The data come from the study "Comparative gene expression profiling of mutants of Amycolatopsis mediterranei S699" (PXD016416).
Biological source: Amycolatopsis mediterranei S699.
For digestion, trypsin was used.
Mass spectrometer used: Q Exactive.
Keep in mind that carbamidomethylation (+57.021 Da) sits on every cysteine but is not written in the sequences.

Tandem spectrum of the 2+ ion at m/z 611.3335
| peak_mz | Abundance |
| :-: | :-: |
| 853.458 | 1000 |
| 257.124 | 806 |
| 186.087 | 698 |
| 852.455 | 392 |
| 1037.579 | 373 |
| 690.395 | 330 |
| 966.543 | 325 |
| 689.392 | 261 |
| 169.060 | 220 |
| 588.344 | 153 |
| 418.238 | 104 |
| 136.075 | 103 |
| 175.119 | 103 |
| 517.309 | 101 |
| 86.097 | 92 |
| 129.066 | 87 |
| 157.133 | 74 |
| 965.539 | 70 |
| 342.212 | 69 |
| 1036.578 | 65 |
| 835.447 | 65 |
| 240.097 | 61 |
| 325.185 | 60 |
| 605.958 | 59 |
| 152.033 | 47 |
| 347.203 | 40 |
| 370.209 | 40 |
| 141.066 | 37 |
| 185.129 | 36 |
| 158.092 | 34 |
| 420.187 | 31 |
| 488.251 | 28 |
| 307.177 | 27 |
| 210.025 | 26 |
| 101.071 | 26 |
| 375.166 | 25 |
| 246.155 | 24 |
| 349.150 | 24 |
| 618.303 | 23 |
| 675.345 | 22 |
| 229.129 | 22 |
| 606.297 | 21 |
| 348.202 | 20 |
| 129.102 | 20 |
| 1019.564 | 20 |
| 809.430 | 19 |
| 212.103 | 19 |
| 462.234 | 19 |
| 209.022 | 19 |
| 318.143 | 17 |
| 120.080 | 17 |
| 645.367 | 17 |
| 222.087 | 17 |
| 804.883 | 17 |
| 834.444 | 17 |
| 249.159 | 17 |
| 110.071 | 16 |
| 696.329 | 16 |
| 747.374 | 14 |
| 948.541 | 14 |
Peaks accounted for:
* 175.12 = y1
* 246.16 = y2
* 347.20 = y3
* 418.24 = y4
* 517.31 = y5
* 588.34 = y6
* 689.39 = y7
* 852.46 = y8
* 965.54 = y9
* 1036.58 = y10
* 186.09 = b2
* 257.12 = b3
* 370.21 = b4
* 834.44 = y8-H2O
* 169.06 = b2-NH3
* 240.10 = b3-NH3
* 158.09 = a2
* 229.13 = a3
* 342.21 = a4
* 157.13 = int. AI-CO
* 185.13 = int. AI
* 86.10 = immonium L/I
* 101.07 = immonium Q
* 136.08 = immonium Y
Best hit: GQAIYTAVATAR (high)
Elemental formula: C53H88N16O17 | Precursor error: +0.9 ppm | Taxon: Amycolatopsis mediterranei | Precursor neutral mass: 1220.652 Da